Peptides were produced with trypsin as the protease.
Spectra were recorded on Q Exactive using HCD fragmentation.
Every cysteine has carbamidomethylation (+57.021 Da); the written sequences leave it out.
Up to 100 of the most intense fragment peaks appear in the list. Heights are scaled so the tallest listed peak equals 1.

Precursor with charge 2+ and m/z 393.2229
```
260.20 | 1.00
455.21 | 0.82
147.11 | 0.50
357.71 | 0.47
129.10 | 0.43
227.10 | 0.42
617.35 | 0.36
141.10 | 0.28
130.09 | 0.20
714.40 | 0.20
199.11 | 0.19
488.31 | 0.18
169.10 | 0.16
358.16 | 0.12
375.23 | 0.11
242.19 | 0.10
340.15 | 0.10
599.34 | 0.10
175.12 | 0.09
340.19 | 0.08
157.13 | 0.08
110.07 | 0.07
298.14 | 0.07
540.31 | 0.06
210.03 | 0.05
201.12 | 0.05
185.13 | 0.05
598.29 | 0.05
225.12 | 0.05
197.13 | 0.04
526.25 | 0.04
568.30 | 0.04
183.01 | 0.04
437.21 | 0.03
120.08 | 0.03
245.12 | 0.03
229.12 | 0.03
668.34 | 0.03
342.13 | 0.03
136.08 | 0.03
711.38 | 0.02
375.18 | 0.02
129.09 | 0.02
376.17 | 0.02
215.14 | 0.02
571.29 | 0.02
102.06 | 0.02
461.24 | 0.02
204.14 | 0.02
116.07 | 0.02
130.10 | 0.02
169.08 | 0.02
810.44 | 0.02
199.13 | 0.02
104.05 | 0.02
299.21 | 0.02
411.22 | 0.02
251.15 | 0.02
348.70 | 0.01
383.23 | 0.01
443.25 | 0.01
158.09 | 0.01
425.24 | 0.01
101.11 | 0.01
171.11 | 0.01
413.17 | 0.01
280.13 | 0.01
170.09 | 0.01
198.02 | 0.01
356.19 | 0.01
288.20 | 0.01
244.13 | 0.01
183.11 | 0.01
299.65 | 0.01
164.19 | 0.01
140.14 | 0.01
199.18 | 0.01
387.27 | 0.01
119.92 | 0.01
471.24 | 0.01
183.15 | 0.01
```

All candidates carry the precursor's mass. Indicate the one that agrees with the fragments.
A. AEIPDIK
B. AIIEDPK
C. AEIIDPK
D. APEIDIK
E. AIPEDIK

Choose D, APEIDIK. Matched b and y ions: 7 for A, 4 for B, 3 for C, 11 for D and 8 for E.

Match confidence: secure, 99%
Labelled peaks: 147.11 y1, 260.20 y2, 375.23 y3, 488.31 y4, 617.35 y5, 714.40 y6, 357.71 y6++, 169.10 b2, 298.14 b3, 411.22 b4, 526.25 b5, 129.10 y1-H2O, 130.09 y1-NH3, 242.19 y2-H2O, 599.34 y5-H2O, 348.70 y6-H2O++, 280.13 b3-H2O, 141.10 a2, 383.23 a4, 199.11 internal-PE-CO, 201.12 internal-ID-CO, 227.10 internal-PE, 229.12 internal-ID, 340.15 internal-EID-H2O, 340.19 internal-PEI, 358.16 internal-EID, 455.21 internal-PEID, 568.30 internal-PEIDI, 101.11 imm K, 102.06 imm E